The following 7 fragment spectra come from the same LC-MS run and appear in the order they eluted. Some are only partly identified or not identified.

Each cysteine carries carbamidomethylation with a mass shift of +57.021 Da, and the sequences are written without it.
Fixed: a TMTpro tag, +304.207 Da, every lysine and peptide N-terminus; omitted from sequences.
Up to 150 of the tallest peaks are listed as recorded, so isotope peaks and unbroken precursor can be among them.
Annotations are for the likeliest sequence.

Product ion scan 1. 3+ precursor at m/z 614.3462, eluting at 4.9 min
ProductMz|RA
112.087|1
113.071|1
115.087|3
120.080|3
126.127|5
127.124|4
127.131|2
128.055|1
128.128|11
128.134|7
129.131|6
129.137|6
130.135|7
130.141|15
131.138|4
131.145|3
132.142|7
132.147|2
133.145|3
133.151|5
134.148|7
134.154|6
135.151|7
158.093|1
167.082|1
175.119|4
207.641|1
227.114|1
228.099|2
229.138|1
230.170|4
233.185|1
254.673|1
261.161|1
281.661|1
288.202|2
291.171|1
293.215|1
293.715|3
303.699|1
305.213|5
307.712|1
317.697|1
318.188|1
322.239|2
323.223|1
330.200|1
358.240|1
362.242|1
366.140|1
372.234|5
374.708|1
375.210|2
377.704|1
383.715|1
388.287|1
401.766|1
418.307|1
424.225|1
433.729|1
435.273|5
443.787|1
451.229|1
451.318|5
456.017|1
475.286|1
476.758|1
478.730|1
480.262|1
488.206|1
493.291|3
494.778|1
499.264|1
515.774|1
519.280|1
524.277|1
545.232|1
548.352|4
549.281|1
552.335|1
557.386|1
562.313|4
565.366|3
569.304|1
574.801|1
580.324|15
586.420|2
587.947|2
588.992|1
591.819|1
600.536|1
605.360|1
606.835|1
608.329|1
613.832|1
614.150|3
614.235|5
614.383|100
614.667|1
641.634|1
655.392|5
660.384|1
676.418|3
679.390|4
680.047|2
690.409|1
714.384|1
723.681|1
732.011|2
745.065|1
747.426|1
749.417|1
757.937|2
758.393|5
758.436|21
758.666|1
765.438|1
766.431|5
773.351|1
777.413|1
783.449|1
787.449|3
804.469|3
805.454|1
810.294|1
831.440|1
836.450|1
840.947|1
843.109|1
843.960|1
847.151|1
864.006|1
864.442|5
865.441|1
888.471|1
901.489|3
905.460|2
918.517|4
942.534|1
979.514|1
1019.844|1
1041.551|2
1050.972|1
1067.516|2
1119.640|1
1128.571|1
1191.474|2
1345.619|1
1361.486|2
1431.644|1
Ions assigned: imm. R-NH3 at 112.087, imm. F at 120.080, reporter at 126.127, reporter at 127.124, reporter at 127.131, reporter at 128.128, reporter at 128.134, reporter at 129.131, reporter at 129.137, reporter at 130.135, reporter at 130.141, reporter at 131.138, reporter at 131.145, reporter at 132.142, reporter at 132.147, reporter at 133.145, reporter at 133.151, reporter at 134.148, reporter at 134.154, reporter at 135.151, y1-NH3 at 158.093, y1 at 175.119, y2 at 288.202, tag ion at 305.213, y5-NH3++ at 330.200, y3 at 435.273, b2-H2O at 475.286, b2 at 493.291, b7++ at 519.280, y4 at 548.352, a3 at 552.335, b3-H2O at 562.313, b8-NH3++ at 574.801, b3 at 580.324, y5 at 676.418, b4 at 679.390, b5 at 766.431, b11++ at 777.413, y6-NH3 at 787.449, y6 at 804.469
Plausible peptides:
  STSVSRN(deam)QQIFLR	likely
  STSVSRNQQIFLR picked at isotope +1	long shot
A deamidated peptide is hard to tell from a heavier isotope of the unmodified one.

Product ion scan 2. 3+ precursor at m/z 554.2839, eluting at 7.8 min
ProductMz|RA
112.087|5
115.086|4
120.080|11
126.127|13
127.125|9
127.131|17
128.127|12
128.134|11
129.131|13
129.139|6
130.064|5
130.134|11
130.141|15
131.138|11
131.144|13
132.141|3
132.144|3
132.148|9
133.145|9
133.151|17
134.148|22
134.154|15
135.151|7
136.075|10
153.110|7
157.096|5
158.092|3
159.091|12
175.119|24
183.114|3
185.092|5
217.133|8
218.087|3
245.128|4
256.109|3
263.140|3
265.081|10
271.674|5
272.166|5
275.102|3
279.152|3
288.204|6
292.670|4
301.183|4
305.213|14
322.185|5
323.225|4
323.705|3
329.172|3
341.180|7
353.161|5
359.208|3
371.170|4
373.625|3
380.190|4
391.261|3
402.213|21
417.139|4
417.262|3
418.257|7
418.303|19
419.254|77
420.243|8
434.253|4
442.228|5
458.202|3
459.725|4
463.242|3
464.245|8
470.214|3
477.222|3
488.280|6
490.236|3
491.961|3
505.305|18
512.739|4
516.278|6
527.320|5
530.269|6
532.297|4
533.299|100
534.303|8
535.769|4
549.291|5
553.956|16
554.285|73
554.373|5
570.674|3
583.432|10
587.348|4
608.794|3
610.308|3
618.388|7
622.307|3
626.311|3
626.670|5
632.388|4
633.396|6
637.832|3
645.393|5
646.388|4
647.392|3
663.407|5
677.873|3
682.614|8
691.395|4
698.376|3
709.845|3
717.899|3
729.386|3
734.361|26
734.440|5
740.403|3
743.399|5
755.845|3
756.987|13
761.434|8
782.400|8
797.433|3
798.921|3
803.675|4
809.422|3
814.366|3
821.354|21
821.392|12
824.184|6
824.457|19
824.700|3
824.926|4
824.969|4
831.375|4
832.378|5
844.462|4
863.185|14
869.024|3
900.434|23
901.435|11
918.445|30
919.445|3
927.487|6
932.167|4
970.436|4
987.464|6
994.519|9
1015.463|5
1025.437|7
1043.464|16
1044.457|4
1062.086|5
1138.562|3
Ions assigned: imm. R-NH3 at 112.087, imm. F at 120.080, reporter at 126.127, reporter at 127.125, reporter at 127.131, reporter at 128.127, reporter at 128.134, reporter at 129.131, reporter at 129.139, reporter at 130.134, reporter at 130.141, reporter at 131.138, reporter at 131.144, reporter at 132.141, reporter at 132.144, reporter at 132.148, reporter at 133.145, reporter at 133.151, reporter at 134.148, reporter at 134.154, reporter at 135.151, int PS-CO at 157.096, y1-NH3 at 158.092, imm. W at 159.091, y1 at 175.119, int PS at 185.092, int PF-CO at 217.133, int PF at 245.128, tag ion at 305.213, y2 at 322.185, int PSW-H2O at 353.161, int PSW at 371.170, a1 at 391.261, y3-NH3 at 402.213, b1 at 419.254, y7++ at 459.725, a2 at 505.305, b2-NH3 at 516.278, y4-H2O at 530.269, b2 at 533.299, b2 M+1 at 534.303, precursor+++ at 554.285, a3 at 618.388, b3 at 646.388, b3 M+1 at 647.392, y5 at 734.361, b4 at 743.399, y6 at 821.392, y7-H2O at 900.434, y7-H2O M+1 at 901.435, y7 at 918.445, y7 M+1 at 919.445, b6 at 927.487, y8 at 1015.463
Plausible peptides:
  NNLN(-nh3)PSWEPFR	very likely

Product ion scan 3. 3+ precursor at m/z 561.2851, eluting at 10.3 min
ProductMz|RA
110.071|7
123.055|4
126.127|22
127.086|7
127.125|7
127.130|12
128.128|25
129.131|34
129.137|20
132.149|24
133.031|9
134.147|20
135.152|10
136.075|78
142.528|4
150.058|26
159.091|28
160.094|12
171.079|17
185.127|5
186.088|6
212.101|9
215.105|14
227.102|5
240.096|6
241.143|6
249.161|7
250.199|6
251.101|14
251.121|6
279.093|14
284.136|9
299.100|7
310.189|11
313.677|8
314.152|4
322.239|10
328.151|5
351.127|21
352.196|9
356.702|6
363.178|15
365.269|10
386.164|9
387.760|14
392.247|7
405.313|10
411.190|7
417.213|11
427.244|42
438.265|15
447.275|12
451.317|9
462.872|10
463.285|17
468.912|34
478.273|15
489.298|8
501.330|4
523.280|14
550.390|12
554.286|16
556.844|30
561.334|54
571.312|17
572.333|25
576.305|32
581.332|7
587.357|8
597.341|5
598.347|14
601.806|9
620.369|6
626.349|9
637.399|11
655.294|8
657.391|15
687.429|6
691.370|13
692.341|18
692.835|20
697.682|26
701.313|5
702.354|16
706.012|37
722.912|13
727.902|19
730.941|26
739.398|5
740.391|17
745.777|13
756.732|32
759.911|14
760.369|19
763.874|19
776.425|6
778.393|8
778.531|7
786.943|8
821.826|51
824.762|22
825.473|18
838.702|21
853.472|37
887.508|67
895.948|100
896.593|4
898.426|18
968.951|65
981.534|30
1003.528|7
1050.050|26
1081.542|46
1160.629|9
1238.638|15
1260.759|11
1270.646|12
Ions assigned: reporter at 126.127, reporter at 127.125, reporter at 127.130, reporter at 128.128, reporter at 129.131, reporter at 129.137, reporter at 132.149, reporter at 134.147, reporter at 135.152, imm. Y at 136.075, y1 at 150.058, b1 at 392.247, b2 at 463.285, a3 at 598.347, b3 at 626.349, y6 at 701.313, b5 at 740.391, b6 at 853.472, b7 at 981.534, b10-H2O at 1238.638
Plausible peptides:
  SAYGGLQTSSYLM	very likely

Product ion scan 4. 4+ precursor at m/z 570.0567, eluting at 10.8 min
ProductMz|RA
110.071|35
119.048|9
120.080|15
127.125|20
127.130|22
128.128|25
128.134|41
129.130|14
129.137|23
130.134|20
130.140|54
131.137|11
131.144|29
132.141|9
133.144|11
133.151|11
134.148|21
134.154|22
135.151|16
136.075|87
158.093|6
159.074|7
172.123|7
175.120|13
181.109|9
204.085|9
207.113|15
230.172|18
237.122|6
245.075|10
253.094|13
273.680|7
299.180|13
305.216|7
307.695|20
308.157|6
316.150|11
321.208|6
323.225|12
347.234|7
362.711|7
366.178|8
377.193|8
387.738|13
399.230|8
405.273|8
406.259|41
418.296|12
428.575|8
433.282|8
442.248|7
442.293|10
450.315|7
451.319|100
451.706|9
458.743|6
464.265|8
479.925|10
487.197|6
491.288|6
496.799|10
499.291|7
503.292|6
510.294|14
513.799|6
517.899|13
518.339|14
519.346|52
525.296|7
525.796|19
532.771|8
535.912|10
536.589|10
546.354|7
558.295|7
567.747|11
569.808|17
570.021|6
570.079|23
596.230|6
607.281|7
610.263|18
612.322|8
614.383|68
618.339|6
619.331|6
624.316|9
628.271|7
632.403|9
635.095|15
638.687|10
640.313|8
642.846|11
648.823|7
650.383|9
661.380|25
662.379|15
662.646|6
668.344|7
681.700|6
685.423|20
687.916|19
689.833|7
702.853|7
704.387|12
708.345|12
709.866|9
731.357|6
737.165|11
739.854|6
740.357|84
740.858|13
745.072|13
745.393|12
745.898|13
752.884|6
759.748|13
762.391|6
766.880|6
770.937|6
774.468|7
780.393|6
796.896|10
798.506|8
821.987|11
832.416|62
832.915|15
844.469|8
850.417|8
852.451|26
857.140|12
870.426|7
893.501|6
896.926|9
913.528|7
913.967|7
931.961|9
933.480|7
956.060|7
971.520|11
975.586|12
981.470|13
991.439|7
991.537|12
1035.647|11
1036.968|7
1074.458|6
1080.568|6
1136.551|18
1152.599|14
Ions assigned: imm. H at 110.071, imm. F at 120.080, reporter at 127.125, reporter at 127.130, reporter at 128.128, reporter at 128.134, reporter at 129.130, reporter at 129.137, reporter at 130.134, reporter at 130.140, reporter at 131.137, reporter at 131.144, reporter at 132.141, reporter at 133.144, reporter at 133.151, reporter at 134.148, reporter at 134.154, reporter at 135.151, imm. Y at 136.075, int DE at 245.075, int HD at 253.094, y2-NH3++ at 299.180, tag ion at 305.216, y2++ at 307.695, int HDI at 366.178, b1 at 406.259, y1 at 451.319, b2 at 519.346, y6++ at 525.796, y2 at 614.383, b3 at 650.383, y3 at 685.423, y9-H2O++ at 704.387, b10-H2O++ at 731.357, b10++ at 740.357, b10++ M+1 at 740.858, y10-NH3++ at 762.391, b11++ at 796.896, y4 at 798.506, b12++ at 832.416, b12++ M+1 at 832.915, b5 at 852.451, y5 at 913.528, b6 at 981.470, b7 at 1080.568
Plausible peptides:
  TLMSDEVFHDIAYK	near certain

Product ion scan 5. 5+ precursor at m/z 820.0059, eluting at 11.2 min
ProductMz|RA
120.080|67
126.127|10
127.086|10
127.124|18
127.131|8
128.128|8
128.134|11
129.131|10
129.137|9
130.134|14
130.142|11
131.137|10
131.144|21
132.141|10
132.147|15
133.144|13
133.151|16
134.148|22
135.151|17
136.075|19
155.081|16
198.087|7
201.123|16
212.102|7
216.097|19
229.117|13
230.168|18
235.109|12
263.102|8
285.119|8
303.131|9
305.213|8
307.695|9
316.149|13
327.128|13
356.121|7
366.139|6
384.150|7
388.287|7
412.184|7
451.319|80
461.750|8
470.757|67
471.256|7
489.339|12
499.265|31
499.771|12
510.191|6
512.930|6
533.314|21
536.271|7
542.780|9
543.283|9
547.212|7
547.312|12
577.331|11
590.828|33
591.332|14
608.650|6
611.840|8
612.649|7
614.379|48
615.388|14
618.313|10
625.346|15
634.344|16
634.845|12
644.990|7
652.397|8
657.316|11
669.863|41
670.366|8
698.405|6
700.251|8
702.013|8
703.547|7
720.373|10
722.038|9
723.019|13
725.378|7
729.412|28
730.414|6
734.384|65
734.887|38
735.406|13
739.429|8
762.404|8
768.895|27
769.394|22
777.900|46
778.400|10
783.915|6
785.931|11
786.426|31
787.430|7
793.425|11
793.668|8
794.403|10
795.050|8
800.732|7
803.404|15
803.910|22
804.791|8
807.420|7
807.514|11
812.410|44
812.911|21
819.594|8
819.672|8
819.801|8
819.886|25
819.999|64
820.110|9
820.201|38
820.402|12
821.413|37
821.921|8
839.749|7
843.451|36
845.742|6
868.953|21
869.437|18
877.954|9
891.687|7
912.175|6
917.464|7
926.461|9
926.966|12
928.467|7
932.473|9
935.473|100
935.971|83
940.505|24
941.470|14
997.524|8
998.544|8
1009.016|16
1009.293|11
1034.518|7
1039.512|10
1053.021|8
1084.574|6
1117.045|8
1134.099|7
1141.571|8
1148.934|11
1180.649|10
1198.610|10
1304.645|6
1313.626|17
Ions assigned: imm. F at 120.080, reporter at 126.127, reporter at 127.124, reporter at 127.131, reporter at 128.128, reporter at 128.134, reporter at 129.131, reporter at 129.137, reporter at 130.134, reporter at 130.142, reporter at 131.137, reporter at 131.144, reporter at 132.141, reporter at 132.147, reporter at 133.144, reporter at 133.151, reporter at 134.148, reporter at 135.151, imm. Y at 136.075, int GPG at 212.102, int SQS-H2O at 285.119, int SQS at 303.131, tag ion at 305.213, y2++ at 307.695, int SLD at 316.149, int PGGD at 327.128, y1 at 451.319, y6-H2O++ at 461.750, y6++ at 470.757, y6++ M+1 at 471.256, b2 at 489.339, y7++ at 499.265, y7++ M+1 at 499.771, y8++ at 542.780, y8++ M+1 at 543.283, y2 at 614.379, y2 M+1 at 615.388, b3 at 652.397, y3 at 729.412, y3 M+1 at 730.414, b4 at 739.429, y4 at 786.426, y4 M+1 at 787.430, precursor^5 at 819.801, precursor^5 M+1 at 819.999, precursor^5 M+2 at 820.201, precursor^5 M+3 at 820.402, y5 at 843.451, y6 at 940.505, y7 at 997.524, y8 at 1084.574, y9 at 1141.571, b9-CH4SO at 1180.649, y10 at 1198.610
Plausible peptides:
  LAYSSAM(ox)LSSAESSLDFSQSSSLLNGGSGPGGDYK picked at isotope +1	toss-up
  LAYSSAM(ox)LSSAESSLDFSQSSSLLN(deam)GGSGPGGDYK	long shot
A deamidated peptide is hard to tell from a heavier isotope of the unmodified one.

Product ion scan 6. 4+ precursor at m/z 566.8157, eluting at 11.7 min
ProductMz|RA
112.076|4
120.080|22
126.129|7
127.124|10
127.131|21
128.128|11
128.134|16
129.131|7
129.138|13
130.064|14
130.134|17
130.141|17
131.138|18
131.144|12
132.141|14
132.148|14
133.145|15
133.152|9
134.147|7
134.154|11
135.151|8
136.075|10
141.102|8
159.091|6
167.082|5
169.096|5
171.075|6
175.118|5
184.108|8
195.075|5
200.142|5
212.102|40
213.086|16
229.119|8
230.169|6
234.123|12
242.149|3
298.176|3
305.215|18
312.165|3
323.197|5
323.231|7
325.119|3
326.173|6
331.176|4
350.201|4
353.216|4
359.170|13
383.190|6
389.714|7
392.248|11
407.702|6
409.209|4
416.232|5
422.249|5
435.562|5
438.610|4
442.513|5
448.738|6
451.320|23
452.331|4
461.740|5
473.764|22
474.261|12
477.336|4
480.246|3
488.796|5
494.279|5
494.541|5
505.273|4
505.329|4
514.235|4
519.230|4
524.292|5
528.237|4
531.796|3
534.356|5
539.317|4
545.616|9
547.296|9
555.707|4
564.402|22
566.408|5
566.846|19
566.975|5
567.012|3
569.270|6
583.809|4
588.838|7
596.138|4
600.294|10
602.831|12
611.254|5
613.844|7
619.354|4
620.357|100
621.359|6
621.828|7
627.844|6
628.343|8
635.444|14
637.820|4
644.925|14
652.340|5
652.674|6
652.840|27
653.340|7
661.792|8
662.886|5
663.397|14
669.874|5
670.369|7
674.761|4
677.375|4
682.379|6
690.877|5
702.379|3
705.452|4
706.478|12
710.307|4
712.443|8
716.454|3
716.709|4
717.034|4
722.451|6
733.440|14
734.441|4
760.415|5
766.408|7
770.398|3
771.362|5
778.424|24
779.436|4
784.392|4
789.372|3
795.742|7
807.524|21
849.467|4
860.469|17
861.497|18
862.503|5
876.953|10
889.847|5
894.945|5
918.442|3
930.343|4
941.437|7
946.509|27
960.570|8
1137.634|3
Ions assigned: imm. F at 120.080, reporter at 126.129, reporter at 127.124, reporter at 127.131, reporter at 128.128, reporter at 128.134, reporter at 129.131, reporter at 129.138, reporter at 130.134, reporter at 130.141, reporter at 131.138, reporter at 131.144, reporter at 132.141, reporter at 132.148, reporter at 133.145, reporter at 133.152, reporter at 134.147, reporter at 134.154, reporter at 135.151, tag ion at 305.215, y3-H2O++ at 323.197, int PNF at 359.170, y4++ at 389.714, b1 at 392.248, y5-H2O++ at 416.232, y1 at 451.320, y6++ at 473.764, y6++ M+1 at 474.261, a2 at 477.336, b2 at 505.329, y2 at 534.356, y7++ at 547.296, b3 at 620.357, b3 M+1 at 621.359, y9++ at 652.840, y9++ M+1 at 653.340, y3 at 663.397, y10++ at 702.379, b4 at 733.440, b4 M+1 at 734.441, y4-H2O at 760.415, y11++ at 766.408, y4 at 778.424, y5 at 849.467, b5 at 861.497, b5 M+1 at 862.503, y6 at 946.509, b6 at 960.570
Plausible peptides:
  SLDIQVPNFPADET(-h2o)K	likely
  SLDIQVPNFPADE(-h2o)TK	long shot
The peaks do not settle the modification site.

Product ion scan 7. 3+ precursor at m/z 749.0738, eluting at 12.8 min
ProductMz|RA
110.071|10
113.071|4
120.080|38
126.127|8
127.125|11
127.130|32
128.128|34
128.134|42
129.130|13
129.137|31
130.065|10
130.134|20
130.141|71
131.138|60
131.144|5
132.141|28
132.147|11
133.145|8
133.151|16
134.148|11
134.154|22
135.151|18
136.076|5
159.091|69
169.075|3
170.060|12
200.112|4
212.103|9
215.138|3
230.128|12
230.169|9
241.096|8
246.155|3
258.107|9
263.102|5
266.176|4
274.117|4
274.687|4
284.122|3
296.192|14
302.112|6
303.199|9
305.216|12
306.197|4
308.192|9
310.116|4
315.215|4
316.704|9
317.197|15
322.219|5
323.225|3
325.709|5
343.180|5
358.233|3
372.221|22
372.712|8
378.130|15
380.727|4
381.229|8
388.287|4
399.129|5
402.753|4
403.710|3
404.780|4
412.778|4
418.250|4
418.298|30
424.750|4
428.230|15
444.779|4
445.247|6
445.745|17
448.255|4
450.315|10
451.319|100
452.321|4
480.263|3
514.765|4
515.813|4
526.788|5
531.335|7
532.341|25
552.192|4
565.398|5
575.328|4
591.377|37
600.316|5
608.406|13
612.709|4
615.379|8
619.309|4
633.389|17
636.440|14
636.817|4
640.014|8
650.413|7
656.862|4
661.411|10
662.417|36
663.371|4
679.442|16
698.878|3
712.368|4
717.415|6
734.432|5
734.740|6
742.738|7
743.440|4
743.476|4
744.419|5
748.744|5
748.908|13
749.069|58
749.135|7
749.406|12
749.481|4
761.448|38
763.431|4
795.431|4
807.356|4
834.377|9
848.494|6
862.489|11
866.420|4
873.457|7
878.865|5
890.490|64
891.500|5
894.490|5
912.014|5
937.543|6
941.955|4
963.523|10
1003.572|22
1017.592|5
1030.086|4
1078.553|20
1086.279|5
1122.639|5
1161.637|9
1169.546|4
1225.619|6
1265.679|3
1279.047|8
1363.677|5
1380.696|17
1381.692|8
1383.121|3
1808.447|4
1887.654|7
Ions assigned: imm. F at 120.080, reporter at 126.127, reporter at 127.125, reporter at 127.130, reporter at 128.128, reporter at 128.134, reporter at 129.130, reporter at 129.137, reporter at 130.134, reporter at 130.141, reporter at 131.138, reporter at 131.144, reporter at 132.141, reporter at 132.147, reporter at 133.145, reporter at 133.151, reporter at 134.148, reporter at 134.154, reporter at 135.151, imm. W at 159.091, tag ion at 305.216, int FDD at 378.130, b1 at 418.298, y1 at 451.319, y1 M+1 at 452.321, b2 at 532.341, b3-H2O at 615.379, b3 at 633.389, precursor-H2O+++ at 742.738, b4-H2O at 743.440, b4-NH3 at 744.419, precursor+++ at 748.744, b4 at 761.448, a5 at 862.489, b5-NH3 at 873.457, b5 at 890.490, b5 M+1 at 891.500, b6 at 1003.572, b8 at 1265.679, b9-NH3 at 1363.677, b9 at 1380.696, b9 M+1 at 1381.692
Plausible peptides:
  LNTQEIFDDWARK picked at isotope +1	very likely

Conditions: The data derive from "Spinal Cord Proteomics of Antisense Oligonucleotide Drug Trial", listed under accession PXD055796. In terms of species, the sample is from Homo sapiens. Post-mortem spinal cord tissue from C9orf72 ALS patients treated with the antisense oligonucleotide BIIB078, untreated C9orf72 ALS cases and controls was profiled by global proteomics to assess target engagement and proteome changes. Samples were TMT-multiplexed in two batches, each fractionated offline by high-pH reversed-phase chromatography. Recorded for this sample: run type: fraction series; material: spinal cord tissue; extract: high-pH reversed-phase peptide fraction; fraction: 86. Enzyme used for proteolysis: trypsin. The mass spectrometer used was Orbitrap Astral, with HCD as the fragmentation method.